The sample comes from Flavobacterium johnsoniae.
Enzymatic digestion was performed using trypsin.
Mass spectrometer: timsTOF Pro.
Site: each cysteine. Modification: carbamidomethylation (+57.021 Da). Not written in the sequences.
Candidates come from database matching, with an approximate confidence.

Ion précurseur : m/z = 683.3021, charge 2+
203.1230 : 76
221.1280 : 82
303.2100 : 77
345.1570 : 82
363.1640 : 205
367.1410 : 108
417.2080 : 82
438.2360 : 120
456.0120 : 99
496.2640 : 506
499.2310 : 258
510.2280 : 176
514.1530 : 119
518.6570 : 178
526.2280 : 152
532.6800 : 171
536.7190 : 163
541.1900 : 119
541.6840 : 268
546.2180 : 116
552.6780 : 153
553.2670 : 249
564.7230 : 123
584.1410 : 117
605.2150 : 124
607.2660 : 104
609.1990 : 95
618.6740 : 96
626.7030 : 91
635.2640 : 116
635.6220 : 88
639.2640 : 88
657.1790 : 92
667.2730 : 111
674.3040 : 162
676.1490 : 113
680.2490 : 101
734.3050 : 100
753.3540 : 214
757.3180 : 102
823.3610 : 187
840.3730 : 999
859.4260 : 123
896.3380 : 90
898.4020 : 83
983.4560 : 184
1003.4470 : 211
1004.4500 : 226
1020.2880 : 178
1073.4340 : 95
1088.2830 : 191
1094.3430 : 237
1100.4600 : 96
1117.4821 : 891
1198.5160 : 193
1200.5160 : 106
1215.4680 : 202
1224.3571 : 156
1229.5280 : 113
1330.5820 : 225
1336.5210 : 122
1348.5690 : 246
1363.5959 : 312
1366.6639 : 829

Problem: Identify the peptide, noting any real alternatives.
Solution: FTNYSAEDYQK 0.99

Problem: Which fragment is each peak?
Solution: 840.37 is y7, 1117.48 is y9, 553.27 is y4, 1004.45 is y8 iso1, 753.35 is y6, 1003.45 is y8, 363.16 is b3, 823.36 is y7-NH3, 674.30 is parent-H2O++, 526.23 is b4, 438.24 is y3, 667.27 is b6-NH3, 1200.52 is y10-H2O, 1100.46 is y9-NH3, 1073.43 is b9-H2O, 345.16 is b3-H2O, 221.13 is a2